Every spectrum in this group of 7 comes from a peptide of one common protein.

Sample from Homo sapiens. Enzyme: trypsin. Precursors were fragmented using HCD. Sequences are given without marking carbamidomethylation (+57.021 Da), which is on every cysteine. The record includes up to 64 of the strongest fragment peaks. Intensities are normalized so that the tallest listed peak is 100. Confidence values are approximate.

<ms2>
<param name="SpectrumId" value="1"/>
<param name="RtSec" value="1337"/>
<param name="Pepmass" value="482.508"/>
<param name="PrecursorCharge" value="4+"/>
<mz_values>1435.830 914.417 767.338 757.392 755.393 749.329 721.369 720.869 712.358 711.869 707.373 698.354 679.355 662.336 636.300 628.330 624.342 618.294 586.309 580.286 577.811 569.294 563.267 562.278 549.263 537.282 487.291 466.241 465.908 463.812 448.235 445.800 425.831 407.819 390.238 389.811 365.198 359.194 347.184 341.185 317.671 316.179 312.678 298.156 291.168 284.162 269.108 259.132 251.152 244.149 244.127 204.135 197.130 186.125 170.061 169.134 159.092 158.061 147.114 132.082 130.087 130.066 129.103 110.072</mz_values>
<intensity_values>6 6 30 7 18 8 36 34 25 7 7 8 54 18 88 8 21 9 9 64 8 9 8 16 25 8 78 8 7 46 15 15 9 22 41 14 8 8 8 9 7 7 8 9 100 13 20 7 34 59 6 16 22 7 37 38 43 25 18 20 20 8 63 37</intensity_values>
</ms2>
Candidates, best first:
* WKRDSSGNKIMHPVSGK (0.99)
Explained peaks:
291.168: y3
487.291: y5
129.103: y1-H2O
244.149: y5++
159.092: immonium W
390.238: y4
169.134: internal-PV-CO
110.072: immonium H
721.369: b12++ iso1
720.869: b12++
712.358: b12-NH3++
197.130: internal-PV
269.108: internal-MH
130.087: y1-NH3
755.393: y7
147.114: y1
204.135: y2
284.162: internal-PVS
341.185: internal-PVSG
586.309: b4
298.156: b2-NH3
312.678: y6++
577.811: b10-H2O++
186.125: y2-H2O
914.417: b8-NH3

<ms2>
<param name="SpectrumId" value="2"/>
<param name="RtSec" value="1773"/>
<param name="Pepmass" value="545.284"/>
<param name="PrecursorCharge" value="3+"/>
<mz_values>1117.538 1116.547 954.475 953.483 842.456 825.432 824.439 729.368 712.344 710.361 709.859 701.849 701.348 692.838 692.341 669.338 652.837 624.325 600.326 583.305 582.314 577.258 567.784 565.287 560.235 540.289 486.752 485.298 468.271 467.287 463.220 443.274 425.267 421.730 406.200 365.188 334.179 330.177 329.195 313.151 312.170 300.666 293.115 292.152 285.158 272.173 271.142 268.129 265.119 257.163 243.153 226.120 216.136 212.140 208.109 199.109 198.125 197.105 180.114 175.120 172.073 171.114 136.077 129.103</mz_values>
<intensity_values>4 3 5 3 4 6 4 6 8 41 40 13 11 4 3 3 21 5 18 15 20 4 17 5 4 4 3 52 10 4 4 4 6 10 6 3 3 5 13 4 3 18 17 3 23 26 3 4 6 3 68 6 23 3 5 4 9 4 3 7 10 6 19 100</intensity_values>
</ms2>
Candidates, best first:
* SKNGLYEIEN[Deamidated]GRPR (0.99)
Explained peaks:
243.153: y4++
485.298: y4
710.361: y12++ iso1
709.859: y12++
272.173: y2
216.136: b2
285.158: internal-NGL
652.837: y11++
136.077: immonium Y
300.666: y5++
600.326: y5
567.784: y9++
293.115: internal-YE
701.849: y12-NH3++ iso1
701.348: y12-NH3++
421.730: y7++
468.271: y4-NH3
172.073: internal-NG
198.125: b2-H2O
712.344: y6-NH3
175.120: y1
729.368: y6
825.432: y7-NH3
406.200: internal-LYE
171.114: internal-GL
265.119: internal-YE-CO
624.325: y10++
330.177: b3
954.475: y8-NH3
824.439: y7-H2O
1117.538: y9-NH3
463.220: internal-GLYE
199.109: b2-NH3
467.287: y4-H2O
842.456: y7
313.151: b3-NH3
312.170: b3-H2O
953.483: y8-H2O
292.152: y5-NH3++
1116.547: y9-H2O
365.188: y6++
334.179: internal-GLY

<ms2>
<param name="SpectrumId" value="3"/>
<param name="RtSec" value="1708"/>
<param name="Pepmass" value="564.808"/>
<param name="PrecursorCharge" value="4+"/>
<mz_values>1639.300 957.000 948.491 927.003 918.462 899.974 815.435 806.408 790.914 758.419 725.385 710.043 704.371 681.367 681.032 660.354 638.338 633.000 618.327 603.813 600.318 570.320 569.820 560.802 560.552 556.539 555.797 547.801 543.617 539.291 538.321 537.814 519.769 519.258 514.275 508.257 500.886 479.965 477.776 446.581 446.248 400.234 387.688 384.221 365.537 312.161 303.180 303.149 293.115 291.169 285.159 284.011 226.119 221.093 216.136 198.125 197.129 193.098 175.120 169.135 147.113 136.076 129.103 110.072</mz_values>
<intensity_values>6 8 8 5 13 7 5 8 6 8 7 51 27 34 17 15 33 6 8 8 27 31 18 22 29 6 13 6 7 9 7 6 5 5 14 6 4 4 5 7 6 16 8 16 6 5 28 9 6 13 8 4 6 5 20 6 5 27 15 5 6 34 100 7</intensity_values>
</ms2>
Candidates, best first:
* KSKNGLYEIENGRPRNPAGR (0.99)
Explained peaks:
710.043: y19+++
681.367: y18+++ iso1
136.076: immonium Y
638.338: y17+++
560.552: parent-NH3++++
303.180: y3
600.318: y16+++
560.802: parent-NH3++++ iso1
216.136: b2
681.032: y18+++
400.234: y4
384.221: y7++
660.354: y12-NH3++
175.120: y1
514.275: y5
539.291: y10-NH3++
957.000: y17++
603.813: y11-NH3++
806.408: y14-NH3++
285.159: internal-NGL
948.491: y17-NH3++
899.974: y16++
543.617: y14+++
446.581: y12+++ iso1
446.248: y12+++
198.125: b2-H2O
547.801: y10++
365.537: y10+++
226.119: internal-PAG
293.115: internal-YE

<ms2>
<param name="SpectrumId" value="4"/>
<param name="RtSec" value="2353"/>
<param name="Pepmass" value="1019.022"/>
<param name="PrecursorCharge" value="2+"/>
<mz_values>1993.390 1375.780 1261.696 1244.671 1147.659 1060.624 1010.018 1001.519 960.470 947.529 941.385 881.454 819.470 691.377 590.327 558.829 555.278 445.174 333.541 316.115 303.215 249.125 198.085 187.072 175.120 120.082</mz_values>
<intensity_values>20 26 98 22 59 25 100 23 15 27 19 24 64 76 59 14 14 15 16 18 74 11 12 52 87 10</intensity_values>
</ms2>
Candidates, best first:
* EFGEEALNSLQKTSAEKR (0.99)
Explained peaks:
1010.018: parent-H2O++
1261.696: y11
175.120: y1
691.377: y6
303.215: y2
819.470: y7
590.327: y5
1147.659: y10
187.072: internal-GE
947.529: y8
1060.624: y9
1244.671: y11-NH3
316.115: internal-GEE
445.174: b4-H2O
249.125: a2
120.082: immonium F

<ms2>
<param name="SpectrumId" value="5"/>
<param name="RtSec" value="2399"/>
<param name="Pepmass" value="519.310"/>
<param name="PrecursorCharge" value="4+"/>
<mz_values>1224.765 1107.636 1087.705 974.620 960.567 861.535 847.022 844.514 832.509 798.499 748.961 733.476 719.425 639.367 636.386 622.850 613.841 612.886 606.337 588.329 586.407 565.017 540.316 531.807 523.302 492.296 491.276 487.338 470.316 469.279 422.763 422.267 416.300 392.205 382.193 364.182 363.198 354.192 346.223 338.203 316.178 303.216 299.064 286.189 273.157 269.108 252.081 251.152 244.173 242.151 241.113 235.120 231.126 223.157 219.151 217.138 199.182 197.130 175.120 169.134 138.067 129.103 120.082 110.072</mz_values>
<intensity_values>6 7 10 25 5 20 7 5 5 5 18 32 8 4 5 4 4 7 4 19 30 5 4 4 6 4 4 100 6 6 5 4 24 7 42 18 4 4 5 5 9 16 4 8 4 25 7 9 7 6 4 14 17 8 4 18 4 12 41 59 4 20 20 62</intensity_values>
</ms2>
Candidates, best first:
* IMHPVSGKHILQFVAIKR (0.99)
Explained peaks:
487.338: y4
110.072: immonium H
169.134: internal-PV-CO
382.193: b3
175.120: y1
733.476: y6
586.407: y5
974.620: y8
269.108: internal-MH
416.300: y3
861.535: y7
120.082: immonium F
364.182: b3-H2O
748.961: y13++
217.138: a2
303.216: y2
235.120: internal-HP
197.130: internal-PV
1087.705: y9
251.152: internal-HI
286.189: y2-NH3
223.157: internal-HI-CO
847.022: y15++
244.173: y4++
612.886: y10++
469.279: internal-PVSGK
470.316: y4-NH3
242.151: internal-LQ
1224.765: y10
565.017: y15+++
798.499: y14++
844.514: y7-NH3
492.296: internal-HILQ
241.113: internal-MH-CO
606.337: internal-PVSGKH
273.157: internal-SGK

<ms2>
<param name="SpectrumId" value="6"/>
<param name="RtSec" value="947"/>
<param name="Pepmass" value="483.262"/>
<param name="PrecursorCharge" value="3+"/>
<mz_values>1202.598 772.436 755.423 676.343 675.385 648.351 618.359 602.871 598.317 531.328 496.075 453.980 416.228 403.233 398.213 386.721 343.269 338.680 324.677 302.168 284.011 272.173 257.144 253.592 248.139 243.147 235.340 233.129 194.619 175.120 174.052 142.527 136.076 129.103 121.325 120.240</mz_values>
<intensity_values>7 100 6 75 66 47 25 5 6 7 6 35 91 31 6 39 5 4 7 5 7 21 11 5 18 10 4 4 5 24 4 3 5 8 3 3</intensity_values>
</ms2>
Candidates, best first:
* ARTSPYPGSKVER (0.99)
Explained peaks:
772.436: y7
416.228: b4
676.343: b6
675.385: y6
648.351: a6
386.721: y7++
403.233: y3
618.359: y5
175.120: y1
248.139: b5-H2O++
257.144: b5++
531.328: y4
398.213: b4-H2O
136.076: immonium Y
338.680: b6++

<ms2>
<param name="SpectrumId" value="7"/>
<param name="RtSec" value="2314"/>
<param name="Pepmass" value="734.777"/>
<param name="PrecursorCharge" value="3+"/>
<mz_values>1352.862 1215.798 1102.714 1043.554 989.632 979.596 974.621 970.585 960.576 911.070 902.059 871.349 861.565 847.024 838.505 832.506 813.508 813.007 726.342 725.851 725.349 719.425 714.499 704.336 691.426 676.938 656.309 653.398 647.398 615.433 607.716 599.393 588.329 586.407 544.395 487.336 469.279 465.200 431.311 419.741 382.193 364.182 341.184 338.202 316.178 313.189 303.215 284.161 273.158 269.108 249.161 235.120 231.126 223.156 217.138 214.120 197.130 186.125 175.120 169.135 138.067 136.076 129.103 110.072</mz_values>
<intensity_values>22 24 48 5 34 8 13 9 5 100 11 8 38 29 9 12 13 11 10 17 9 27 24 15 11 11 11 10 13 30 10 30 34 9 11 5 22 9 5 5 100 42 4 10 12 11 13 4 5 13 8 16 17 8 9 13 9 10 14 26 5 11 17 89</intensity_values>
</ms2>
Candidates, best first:
* IMHPVSGKHILQFVAIKRK (0.99)
Explained peaks:
382.193: b3
911.070: y16++
110.072: immonium H
1102.714: y9
364.182: b3-H2O
861.565: y7
989.632: y8
615.433: y5
169.135: internal-PV-CO
714.499: y6
1215.798: y10
1352.862: y11
469.279: internal-PVSGK
129.103: y1-H2O
235.120: internal-HP
813.508: y14++ iso1
269.108: internal-MH
303.215: y2
676.938: y11++
902.059: y16-H2O++
813.007: y14++
544.395: y4
607.716: y16+++
186.125: internal-GK
653.398: y17+++
217.138: a2
970.585: y17-H2O++
197.130: internal-PV
979.596: y17++
273.158: internal-SGK
431.311: y3
284.161: internal-PVS
341.184: internal-PVSG

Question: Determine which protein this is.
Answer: ADP-ribose pyrophosphatase, mitochondrial (NUDT9, Q9BW91).

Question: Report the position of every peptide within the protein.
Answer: ARTSPYPGSKVER (65-77), KSKNGLYEIENGRPRNPAGR (134-153), SKNGLYEIENGRPR (135-148), WKRDSSGNKIMHPVSGK (178-194), IMHPVSGKHILQFVAIKR (187-204), IMHPVSGKHILQFVAIKRK (187-205), EFGEEALNSLQKTSAEKR (230-247).

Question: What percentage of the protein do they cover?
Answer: 79/350 residues (23%).